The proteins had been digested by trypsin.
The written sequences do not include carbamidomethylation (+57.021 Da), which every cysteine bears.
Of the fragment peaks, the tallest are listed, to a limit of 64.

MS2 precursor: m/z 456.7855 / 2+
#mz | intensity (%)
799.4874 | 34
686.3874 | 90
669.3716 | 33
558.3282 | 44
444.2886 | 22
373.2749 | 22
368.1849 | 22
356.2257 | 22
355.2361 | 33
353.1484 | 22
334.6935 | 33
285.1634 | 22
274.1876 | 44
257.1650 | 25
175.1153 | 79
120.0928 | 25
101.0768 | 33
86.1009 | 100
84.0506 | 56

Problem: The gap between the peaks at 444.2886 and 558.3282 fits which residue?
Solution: The step is 114.0396; asparagine (N) has residue mass 114.0429 and matches it.

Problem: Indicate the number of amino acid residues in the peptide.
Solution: 8 amino acid residues.

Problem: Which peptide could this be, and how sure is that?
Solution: {"LLQNAVVR": "99%"}

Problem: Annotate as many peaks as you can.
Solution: 257.1650 [y(2)-NH3+], 274.1876 [y(2)+], 355.2361 [b(3)+], 356.2257 [y(3)-NH3+], 444.2886 [y(4)+], 558.3282 [y(5)+], 669.3716 [y(6)-NH3+], 686.3874 [y(6)+], 799.4874 [y(7)+]